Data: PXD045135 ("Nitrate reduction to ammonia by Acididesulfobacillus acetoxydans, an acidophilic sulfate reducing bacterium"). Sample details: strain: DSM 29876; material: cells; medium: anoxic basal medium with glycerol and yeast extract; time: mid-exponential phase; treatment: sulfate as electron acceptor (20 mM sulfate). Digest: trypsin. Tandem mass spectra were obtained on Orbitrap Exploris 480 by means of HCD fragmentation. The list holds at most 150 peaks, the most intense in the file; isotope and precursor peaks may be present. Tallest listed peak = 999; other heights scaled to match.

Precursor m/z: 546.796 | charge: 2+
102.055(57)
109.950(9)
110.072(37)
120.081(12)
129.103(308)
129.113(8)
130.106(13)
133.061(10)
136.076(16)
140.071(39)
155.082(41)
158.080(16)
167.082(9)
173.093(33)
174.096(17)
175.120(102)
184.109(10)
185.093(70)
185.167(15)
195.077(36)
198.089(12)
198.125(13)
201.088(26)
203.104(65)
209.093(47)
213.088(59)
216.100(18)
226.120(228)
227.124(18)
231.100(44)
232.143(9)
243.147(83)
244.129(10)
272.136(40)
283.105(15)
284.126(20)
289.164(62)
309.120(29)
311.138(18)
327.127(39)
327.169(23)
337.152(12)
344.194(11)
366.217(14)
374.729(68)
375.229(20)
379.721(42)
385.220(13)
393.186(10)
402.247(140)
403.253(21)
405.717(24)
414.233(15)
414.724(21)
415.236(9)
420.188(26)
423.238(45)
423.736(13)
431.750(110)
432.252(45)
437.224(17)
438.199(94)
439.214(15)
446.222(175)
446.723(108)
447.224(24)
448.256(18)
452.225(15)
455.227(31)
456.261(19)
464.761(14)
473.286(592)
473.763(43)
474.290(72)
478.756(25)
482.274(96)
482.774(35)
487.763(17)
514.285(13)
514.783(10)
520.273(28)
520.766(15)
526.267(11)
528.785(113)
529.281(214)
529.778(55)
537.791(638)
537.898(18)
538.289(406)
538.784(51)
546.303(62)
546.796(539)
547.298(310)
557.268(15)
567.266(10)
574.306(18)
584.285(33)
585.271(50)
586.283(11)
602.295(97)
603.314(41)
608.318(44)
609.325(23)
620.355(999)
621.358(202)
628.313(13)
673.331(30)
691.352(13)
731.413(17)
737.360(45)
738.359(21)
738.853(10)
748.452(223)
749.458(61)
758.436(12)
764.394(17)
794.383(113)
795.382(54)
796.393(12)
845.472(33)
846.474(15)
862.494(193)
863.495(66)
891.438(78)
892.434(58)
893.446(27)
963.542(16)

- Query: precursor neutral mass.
  From (m/z − 1.00728) × 2 we get 1091.577 Da.

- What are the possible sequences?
  * ETNKFALNR (0.99)

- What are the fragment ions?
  [(175.12, "y1"), (289.16, "y2"), (402.25, "y3"), (473.29, "y4"), (620.36, "y5"), (748.45, "y6"), (374.73, "y6++"), (862.49, "y7"), (431.75, "y7++"), (963.54, "y8"), (482.27, "y8++"), (231.10, "b2"), (272.14, "y2-NH3"), (385.22, "y3-NH3"), (456.26, "y4-NH3"), (366.22, "y6-NH3++"), (845.47, "y7-NH3"), (423.24, "y7-NH3++"), (473.76, "y8-NH3++"), (213.09, "b2-H2O"), (455.23, "b4-H2O"), (602.30, "b5-H2O"), (673.33, "b6-H2O"), (102.06, "a1"), (203.10, "a2"), (537.79, "p-H2O++"), (546.80, "p++"), (198.09, "internal-TN-H2O"), (216.10, "internal-TN"), (243.15, "internal-NK"), (344.19, "internal-TNK"), (120.08, "imm F"), (129.11, "imm R"), (375.23, "y6++ isotope"), (403.25, "y3 isotope"), (423.74, "y7-NH3++ isotope"), (432.25, "y7++ isotope"), (474.29, "y4 isotope"), (482.77, "y8++ isotope"), (538.29, "p-H2O++ isotope"), (547.30, "p++ isotope"), (621.36, "y5 isotope"), (749.46, "y6 isotope"), (846.47, "y7-NH3 isotope"), (863.50, "y7 isotope")]
Likely interfering peptide: AEPGEGVNYR (2+, m/z 546.26): b2 201.09, y3 452.23, y5 608.32, y6 737.36, y7 794.38, y8 891.44